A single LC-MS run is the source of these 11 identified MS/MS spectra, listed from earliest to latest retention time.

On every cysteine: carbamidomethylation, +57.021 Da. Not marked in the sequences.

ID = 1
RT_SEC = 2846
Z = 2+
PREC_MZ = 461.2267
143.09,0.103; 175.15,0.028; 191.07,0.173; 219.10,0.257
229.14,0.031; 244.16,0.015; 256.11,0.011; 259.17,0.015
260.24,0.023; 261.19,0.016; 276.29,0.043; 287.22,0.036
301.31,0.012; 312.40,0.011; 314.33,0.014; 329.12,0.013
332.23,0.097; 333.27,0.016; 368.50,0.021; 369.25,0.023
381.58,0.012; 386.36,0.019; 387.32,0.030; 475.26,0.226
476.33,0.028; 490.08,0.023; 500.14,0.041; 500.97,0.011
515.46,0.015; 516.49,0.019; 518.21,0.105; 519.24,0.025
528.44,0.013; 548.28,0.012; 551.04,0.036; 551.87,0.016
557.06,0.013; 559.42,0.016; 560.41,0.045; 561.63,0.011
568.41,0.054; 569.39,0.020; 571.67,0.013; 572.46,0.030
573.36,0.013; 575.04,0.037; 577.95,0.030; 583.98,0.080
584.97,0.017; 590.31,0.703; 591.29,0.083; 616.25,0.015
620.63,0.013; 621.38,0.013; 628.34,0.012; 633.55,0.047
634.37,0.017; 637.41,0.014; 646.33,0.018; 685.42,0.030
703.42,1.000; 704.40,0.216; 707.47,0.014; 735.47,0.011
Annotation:
175.15 → y1 +R
276.29 → y2 +T
475.26 → y5 +AGA
590.31 → y6 +D
703.42 → y7 +I
219.10 → b2 +SM
332.23 → b3 +I
518.21 → b5 +DA
685.42 → y7-H2O
500.14 → b5-H2O
191.07 → a2
476.33 → y5 iso1
500.97 → b5-H2O iso1
519.24 → b5 iso1
591.29 → y6 iso1
704.40 → y7 iso1
Call: SMIDAGATR
P(correct): 90%
Other candidates: AM(+15.99)IDAGATR, probability 10%
Matched intensity: 73%
Backbone bonds with an ion: 6 of 8
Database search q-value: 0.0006
From protein: Deoxyribose-phosphate aldolase (deoC, Q6MGR8)

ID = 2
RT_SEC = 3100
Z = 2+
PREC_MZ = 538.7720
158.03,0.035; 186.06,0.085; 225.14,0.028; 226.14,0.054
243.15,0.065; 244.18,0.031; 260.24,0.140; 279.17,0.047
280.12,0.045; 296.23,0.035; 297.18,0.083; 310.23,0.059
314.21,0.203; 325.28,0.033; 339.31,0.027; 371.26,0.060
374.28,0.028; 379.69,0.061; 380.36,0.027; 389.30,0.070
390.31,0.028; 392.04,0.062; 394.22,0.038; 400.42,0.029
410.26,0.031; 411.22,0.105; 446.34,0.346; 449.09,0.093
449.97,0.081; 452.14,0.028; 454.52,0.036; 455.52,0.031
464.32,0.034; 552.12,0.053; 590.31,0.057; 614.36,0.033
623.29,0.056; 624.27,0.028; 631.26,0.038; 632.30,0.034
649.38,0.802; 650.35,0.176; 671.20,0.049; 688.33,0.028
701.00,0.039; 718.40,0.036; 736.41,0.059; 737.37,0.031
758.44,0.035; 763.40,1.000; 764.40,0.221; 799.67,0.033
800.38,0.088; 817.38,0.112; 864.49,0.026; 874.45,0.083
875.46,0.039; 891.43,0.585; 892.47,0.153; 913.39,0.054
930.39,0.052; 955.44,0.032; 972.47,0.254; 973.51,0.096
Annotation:
260.24 → y2 +LK
389.30 → y3 +E
649.38 → y5 +PY
763.40 → y6 +N
891.43 → y7 +Q
446.34 → y7^2
186.06 → b2 +NA
314.21 → b3 +Q
688.33 → b6 +NPY
817.38 → b7 +E
930.39 → b8 +L
371.26 → y3-H2O
874.45 → y7-NH3
296.23 → b3-H2O
297.18 → b3-NH3
410.26 → b4-H2O
411.22 → b4-NH3
800.38 → b7-NH3
913.39 → b8-NH3
158.03 → a2
650.35 → y5 iso1
764.40 → y6 iso1
875.46 → y7-NH3 iso1
892.47 → y7 iso1
Call: NAQNPYELK
P(correct): 99%
Other candidates: none in contention
Matched intensity: 70%
Backbone bonds with an ion: 6 of 8
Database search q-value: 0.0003
From protein: Oligopeptidase B (B9G79_03490, A0A1Z3N5E9)

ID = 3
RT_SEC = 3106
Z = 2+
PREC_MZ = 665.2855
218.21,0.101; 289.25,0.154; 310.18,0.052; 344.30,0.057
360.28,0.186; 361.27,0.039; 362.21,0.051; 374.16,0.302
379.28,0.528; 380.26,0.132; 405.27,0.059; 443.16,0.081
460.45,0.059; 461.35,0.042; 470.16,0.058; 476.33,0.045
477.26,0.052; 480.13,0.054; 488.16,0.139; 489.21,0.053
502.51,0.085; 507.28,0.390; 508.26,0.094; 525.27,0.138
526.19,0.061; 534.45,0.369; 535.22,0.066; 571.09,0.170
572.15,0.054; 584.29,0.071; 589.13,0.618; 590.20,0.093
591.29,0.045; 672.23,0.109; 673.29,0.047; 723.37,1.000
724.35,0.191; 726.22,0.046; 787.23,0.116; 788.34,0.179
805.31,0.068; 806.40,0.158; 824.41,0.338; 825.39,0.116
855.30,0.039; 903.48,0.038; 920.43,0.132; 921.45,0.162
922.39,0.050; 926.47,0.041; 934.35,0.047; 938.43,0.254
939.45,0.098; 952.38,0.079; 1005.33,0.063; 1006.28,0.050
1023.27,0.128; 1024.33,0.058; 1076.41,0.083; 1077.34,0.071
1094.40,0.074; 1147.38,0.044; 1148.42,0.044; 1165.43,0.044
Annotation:
218.21 → y2 +AK
289.25 → y3 +A
360.28 → y4 +A
507.28 → y5 +F
723.37 → y7 +TD
362.21 → y7^2
824.41 → y8 +T
938.43 → y9 +N
806.40 → y8-H2O
920.43 → y9-H2O
921.45 → y9-NH3
534.45 → y10-H2O^2
374.16 → b3-H2O
488.16 → b4-H2O
589.13 → b5-H2O
805.31 → b7-H2O
952.38 → b8-H2O
1094.40 → b10-H2O
1165.43 → b11-H2O
361.27 → y4 iso1
508.26 → y5 iso1
724.35 → y7 iso1
825.39 → y8 iso1
922.39 → y9-NH3 iso1
939.45 → y9 iso1
Call: EDM(+15.99)NTTDFAAAK
P(correct): 99%
Other candidates: none in contention
Matched intensity: 62%
Backbone bonds with an ion: 7 of 11
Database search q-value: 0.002
From protein: Tetratricopeptide repeat-like domain-containing protein (B9G79_08960, A0A1Z3N895)

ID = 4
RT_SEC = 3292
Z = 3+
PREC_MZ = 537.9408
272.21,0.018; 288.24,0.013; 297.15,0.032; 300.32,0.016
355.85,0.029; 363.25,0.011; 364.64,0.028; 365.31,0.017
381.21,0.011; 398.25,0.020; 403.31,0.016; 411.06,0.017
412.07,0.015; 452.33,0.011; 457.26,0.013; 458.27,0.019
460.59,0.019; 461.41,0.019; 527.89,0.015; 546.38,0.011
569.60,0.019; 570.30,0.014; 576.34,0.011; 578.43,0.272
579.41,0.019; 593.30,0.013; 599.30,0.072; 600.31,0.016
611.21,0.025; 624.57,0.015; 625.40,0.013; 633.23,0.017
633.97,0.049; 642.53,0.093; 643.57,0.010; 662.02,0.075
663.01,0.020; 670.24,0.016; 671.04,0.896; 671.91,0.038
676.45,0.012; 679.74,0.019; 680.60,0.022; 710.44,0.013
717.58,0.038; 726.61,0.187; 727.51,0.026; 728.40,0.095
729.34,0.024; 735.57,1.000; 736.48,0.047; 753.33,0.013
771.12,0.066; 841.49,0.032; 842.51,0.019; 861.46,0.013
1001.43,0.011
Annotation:
599.30 → y5
728.40 → y6 +E
364.64 → y6^2
841.49 → y7 +I
578.43 → y10^2 +TNV
642.53 → y11^2 +Q
671.04 → y12^2 +G
735.57 → y13^2 +E
662.02 → y12-H2O^2
726.61 → y13-H2O^2
600.31 → y5 iso1
729.34 → y6 iso1
842.51 → y7 iso1
Call: AAEGQTNVIESSHLR
P(correct): 99%
Other candidates: none in contention
Matched intensity: 76%
Backbone bonds with an ion: 7 of 14
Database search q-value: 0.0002
From protein: Beta-ketoacyl-[acyl-carrier-protein] synthase III (fabH, Q6MLJ5)

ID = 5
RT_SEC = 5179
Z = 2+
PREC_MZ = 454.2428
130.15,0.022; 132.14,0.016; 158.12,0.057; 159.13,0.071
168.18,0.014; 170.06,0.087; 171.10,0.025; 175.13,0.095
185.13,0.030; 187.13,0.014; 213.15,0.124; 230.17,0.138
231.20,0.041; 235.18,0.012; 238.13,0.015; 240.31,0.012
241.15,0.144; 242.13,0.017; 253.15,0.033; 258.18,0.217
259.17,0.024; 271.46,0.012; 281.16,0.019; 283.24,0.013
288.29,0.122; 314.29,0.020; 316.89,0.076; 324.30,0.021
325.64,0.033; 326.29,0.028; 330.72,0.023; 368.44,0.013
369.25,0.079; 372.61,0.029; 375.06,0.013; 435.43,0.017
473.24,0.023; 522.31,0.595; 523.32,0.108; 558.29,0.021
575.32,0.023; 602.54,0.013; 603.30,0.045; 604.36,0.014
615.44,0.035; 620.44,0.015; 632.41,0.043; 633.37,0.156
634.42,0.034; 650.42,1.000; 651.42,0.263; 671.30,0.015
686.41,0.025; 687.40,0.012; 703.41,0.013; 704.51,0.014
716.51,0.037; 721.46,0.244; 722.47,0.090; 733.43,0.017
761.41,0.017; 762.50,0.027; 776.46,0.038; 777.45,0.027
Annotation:
175.13 → y1 +R
288.29 → y2 +L
522.31 → y4 +SF
650.42 → y5 +Q
721.46 → y6 +A
258.18 → b2 +WA
473.24 → b4 +QS
158.12 → y1-NH3
632.41 → y5-H2O
633.37 → y5-NH3
241.15 → b2-NH3
369.25 → b3-NH3
603.30 → b5-NH3
230.17 → a2
523.32 → y4 iso1
604.36 → b5-NH3 iso1
634.42 → y5-NH3 iso1
651.42 → y5 iso1
722.47 → y6 iso1
Call: WAQSFLR
P(correct): 99%
Other candidates: none in contention
Matched intensity: 74%
Backbone bonds with an ion: 6 of 6
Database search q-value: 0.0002
From protein: Restriction endonuclease type I HsdR N-terminal domain-containing protein (Bd2673, Q6MJU5)

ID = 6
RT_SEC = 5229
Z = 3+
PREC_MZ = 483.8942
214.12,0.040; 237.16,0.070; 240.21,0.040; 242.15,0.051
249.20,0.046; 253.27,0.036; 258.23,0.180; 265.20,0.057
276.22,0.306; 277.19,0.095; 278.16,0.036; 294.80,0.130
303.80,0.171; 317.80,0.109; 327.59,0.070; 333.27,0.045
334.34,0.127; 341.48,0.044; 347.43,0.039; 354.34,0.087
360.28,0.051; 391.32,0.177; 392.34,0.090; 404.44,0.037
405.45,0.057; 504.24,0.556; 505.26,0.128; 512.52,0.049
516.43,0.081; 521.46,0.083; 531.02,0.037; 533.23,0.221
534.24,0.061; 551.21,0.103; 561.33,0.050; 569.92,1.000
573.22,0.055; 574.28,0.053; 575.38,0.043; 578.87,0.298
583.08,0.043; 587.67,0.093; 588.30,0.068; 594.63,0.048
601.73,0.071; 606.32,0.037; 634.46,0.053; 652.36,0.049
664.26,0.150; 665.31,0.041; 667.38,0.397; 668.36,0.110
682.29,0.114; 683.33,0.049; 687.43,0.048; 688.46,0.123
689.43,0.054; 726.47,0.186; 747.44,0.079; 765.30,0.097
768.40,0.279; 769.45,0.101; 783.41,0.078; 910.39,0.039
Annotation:
276.22 → y2 +EK
391.32 → y3 +D
504.24 → y4 +L
667.38 → y5 +Y
334.34 → y5^2
768.40 → y6 +T
551.21 → b5
682.29 → b6 +M
783.41 → b7 +T
587.67 → b10^2 +YLD
258.23 → y2-H2O
533.23 → b5-H2O
664.26 → b6-H2O
521.46 → b9-H2O^2
578.87 → b10-H2O^2
505.26 → y4 iso1
668.36 → y5 iso1
683.33 → b6 iso1
769.45 → y6 iso1
Call: ENHGLMTYLDEK
P(correct): 99%
Other candidates: none in contention
Matched intensity: 48%
Backbone bonds with an ion: 6 of 11
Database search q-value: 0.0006
From protein: Murein peptide amidase A (B9G79_10155, A0A1Z3N8U8)

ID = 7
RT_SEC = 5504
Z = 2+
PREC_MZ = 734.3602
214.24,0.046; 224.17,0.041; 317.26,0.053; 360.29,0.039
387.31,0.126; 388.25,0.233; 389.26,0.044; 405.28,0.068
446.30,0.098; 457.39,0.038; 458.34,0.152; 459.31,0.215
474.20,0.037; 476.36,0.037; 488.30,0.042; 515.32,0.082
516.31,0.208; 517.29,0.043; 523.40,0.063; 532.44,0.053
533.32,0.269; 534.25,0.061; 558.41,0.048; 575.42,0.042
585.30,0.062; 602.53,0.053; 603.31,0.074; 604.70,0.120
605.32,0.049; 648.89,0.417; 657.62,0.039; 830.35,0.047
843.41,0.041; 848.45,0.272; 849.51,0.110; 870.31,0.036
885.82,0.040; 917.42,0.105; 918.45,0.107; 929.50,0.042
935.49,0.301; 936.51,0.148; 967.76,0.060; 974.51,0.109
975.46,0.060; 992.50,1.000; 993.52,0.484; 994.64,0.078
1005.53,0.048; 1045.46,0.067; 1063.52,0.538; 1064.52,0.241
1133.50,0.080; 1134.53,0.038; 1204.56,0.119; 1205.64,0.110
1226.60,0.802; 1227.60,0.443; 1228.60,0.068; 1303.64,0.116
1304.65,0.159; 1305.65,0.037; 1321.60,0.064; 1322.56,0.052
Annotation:
317.26 → y3 +AVK
446.30 → y4 +E
360.29 → y6^2 +WS
848.45 → y7 +E
935.49 → y8 +S
992.50 → y9 +G
1063.52 → y10 +A
532.44 → y10^2
1226.60 → y11 +Y
405.28 → b3 +QIY
476.36 → b4 +A
1321.60 → b12
830.35 → y7-H2O
974.51 → y9-H2O
1045.46 → y10-H2O
224.17 → b2-H2O
387.31 → b3-H2O
388.25 → b3-NH3
458.34 → b4-H2O
603.31 → b6-NH3
917.42 → b8-H2O
1005.53 → b9-NH3
1133.50 → b10-H2O
1204.56 → b11-H2O
1303.64 → b12-H2O
1304.65 → b12-NH3
214.24 → a2
459.31 → b4-NH3 or y8-H2O^2
515.32 → b5-H2O or y5-H2O
516.31 → b5-NH3 or y5-NH3
533.32 → b5 or y5
918.45 → b8-NH3 or y8-NH3
389.26 → b3-NH3 iso1
849.51 → y7 iso1
936.51 → y8 iso1
993.52 → y9 iso1
1064.52 → y10 iso1
1205.64 → b11-H2O iso1
1227.60 → y11 iso1
1305.65 → b12-NH3 iso1
Call: QIYAGSEWSEAVK
P(correct): 99%
Other candidates: none in contention
Matched intensity: 82%
Backbone bonds with an ion: 9 of 12
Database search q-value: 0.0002
From protein: phosphoribosylaminoimidazolesuccinocarboxamide synthase (Bd3007, Q6MIY7)

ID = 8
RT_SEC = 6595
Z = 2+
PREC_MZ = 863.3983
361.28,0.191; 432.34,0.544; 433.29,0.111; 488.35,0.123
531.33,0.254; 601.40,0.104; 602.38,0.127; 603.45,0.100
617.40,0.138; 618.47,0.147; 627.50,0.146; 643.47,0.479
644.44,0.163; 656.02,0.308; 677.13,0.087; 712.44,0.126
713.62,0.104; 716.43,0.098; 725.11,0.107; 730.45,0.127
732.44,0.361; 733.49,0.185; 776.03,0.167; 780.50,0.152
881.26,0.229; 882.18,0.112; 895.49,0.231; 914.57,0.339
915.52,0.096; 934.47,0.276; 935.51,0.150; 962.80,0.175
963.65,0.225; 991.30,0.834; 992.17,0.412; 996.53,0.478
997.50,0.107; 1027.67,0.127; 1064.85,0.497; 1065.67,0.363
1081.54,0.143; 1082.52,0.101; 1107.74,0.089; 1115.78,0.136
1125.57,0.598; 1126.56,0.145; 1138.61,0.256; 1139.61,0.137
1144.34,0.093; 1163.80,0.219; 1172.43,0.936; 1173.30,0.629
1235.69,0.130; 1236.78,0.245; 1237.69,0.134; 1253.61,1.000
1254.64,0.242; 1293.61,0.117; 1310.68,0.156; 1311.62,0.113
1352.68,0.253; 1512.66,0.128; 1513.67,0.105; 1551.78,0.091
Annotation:
488.35 → y4
617.40 → y5 +E
780.50 → y6 +Y
895.49 → y7 +D
996.53 → y8 +T
1125.57 → y9 +E
1253.61 → y10 +Q
627.50 → y10^2
1352.68 → y11 +V
677.13 → y11^2
601.40 → b5
730.45 → b6 +E
1551.78 → b13
712.44 → b6-H2O
1081.54 → a9
997.50 → y8 iso1
1126.56 → y9 iso1
1254.64 → y10 iso1
Call: EMLVQETDYELEAR
P(correct): 90%
Other candidates: none in contention
Matched intensity: 28%
Backbone bonds with an ion: 9 of 13
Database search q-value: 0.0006
From protein: ABC-type transporter (Bd2207, Q6ML16)

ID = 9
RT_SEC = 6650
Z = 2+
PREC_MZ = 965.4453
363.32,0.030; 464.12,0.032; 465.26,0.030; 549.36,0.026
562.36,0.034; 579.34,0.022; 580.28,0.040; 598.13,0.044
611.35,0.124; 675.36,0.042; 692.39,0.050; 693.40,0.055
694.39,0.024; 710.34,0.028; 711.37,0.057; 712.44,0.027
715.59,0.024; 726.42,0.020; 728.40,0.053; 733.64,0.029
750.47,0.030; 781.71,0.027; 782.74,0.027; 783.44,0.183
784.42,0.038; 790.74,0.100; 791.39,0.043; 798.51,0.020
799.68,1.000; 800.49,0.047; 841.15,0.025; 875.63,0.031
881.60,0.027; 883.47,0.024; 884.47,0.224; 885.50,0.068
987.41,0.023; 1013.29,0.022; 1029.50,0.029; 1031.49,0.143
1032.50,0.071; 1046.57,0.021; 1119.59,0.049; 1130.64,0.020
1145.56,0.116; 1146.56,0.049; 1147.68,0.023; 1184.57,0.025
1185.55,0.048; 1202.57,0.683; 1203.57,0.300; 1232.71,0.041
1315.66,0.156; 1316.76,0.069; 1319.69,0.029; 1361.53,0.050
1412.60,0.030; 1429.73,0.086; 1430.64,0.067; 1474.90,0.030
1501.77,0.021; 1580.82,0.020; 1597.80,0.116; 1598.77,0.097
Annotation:
363.32 → y3 +SEK
611.35 → y5 +FT
726.42 → y6 +D
783.44 → y7 +G
884.47 → y8 +T
1031.49 → y9 +F
1145.56 → y10 +N
1202.57 → y11 +G
1315.66 → y12 +L
1429.73 → y13 +N
1597.80 → y15 +PA
799.68 → y15^2
728.40 → b8
1046.57 → b11 +GNF
1319.69 → b14 +TGD
1184.57 → y11-H2O
1185.55 → y11-NH3
1412.60 → y13-NH3
1580.82 → y15-NH3
710.34 → b8-H2O
711.37 → b8-NH3
881.60 → b10-H2O
1029.50 → b11-NH3
1130.64 → b12-NH3
1119.59 → a12
712.44 → b8-NH3 iso1
784.42 → y7 iso1
885.50 → y8 iso1
1032.50 → y9 iso1
1146.56 → y10 iso1
1203.57 → y11 iso1
1316.76 → y12 iso1
1430.64 → y13 iso1
1598.77 → y15 iso1
Call: SGSTPANLGNFTGDFTSEK
P(correct): 99%
Other candidates: none in contention
Matched intensity: 80%
Backbone bonds with an ion: 11 of 18
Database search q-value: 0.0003
From protein: Amine oxidase, flavin-containing (Bd2540, Q6MK71)

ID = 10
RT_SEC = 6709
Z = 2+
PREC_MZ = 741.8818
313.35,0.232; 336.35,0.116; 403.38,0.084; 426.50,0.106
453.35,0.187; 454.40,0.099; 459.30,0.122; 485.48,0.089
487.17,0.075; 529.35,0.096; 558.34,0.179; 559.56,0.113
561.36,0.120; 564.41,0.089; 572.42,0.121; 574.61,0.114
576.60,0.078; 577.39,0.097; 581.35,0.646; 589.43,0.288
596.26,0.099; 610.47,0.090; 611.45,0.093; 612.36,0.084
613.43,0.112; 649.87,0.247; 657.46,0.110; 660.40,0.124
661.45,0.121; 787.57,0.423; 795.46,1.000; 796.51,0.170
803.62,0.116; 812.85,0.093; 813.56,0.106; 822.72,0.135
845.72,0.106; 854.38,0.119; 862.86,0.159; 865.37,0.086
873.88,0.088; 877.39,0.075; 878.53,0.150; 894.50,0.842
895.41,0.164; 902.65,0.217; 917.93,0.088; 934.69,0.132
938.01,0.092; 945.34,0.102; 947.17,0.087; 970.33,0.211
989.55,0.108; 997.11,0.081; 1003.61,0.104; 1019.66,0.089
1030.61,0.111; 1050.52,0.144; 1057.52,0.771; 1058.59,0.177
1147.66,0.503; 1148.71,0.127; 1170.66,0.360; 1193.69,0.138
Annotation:
453.35 → y3 +YDR
581.35 → y4 +Q
795.46 → y6 +VD
894.50 → y7 +V
1057.52 → y8 +Y
529.35 → y8^2
1170.66 → y9 +I
649.87 → y10^2 +Q
313.35 → b3 +ALQ
426.50 → b4 +I
589.43 → b5 +Y
787.57 → b7 +VV
902.65 → b8 +D
1030.61 → b9 +Q
1193.69 → b10 +Y
877.39 → y7-NH3
572.42 → b5-NH3
561.36 → a5
796.51 → y6 iso1
895.41 → y7 iso1
1058.59 → y8 iso1
Call: ALQIYVVDQYDR
P(correct): 99%
Other candidates: none in contention
Matched intensity: 56%
Backbone bonds with an ion: 9 of 11
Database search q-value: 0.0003

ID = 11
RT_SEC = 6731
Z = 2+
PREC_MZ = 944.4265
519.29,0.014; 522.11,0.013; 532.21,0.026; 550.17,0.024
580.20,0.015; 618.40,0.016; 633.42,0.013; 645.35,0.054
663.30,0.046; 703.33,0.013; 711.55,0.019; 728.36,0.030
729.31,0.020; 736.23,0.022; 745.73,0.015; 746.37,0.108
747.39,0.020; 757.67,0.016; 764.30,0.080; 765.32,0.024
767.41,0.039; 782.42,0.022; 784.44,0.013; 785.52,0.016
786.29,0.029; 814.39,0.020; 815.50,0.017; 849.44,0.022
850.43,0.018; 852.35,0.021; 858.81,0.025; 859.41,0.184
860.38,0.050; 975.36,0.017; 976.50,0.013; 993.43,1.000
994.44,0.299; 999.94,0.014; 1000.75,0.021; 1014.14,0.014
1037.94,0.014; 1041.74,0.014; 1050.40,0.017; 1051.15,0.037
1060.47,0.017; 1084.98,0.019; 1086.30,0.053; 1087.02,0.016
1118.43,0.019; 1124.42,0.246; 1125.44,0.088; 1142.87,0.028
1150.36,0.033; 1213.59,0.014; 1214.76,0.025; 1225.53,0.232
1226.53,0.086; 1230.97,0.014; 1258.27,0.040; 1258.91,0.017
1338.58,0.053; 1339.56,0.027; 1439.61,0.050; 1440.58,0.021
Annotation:
767.41 → y6
993.43 → y8 +PE
1124.42 → y9 +M
1225.53 → y10 +T
1338.58 → y11 +L
1439.61 → y12 +T
550.17 → b5
663.30 → b6 +L
764.30 → b7 +T
532.21 → b5-H2O
645.35 → b6-H2O
746.37 → b7-H2O
747.39 → b7-H2O iso1
765.32 → b7 iso1
994.44 → y8 iso1
1125.44 → y9 iso1
1226.53 → y10 iso1
1339.56 → y11 iso1
1440.58 → y12 iso1
Call: GYDITLTMPETM(+15.99)SQER
P(correct): 90%
Other candidates: none in contention
Matched intensity: 70%
Backbone bonds with an ion: 6 of 15
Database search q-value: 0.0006
From protein: cysteine synthase (B9G79_10430, A0A1Z3N940)

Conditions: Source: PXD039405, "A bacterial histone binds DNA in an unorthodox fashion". The proteins had been digested by trypsin. Fragmentation technique: CID. Fragment masses are of low resolution, good to about 0.5 m/z.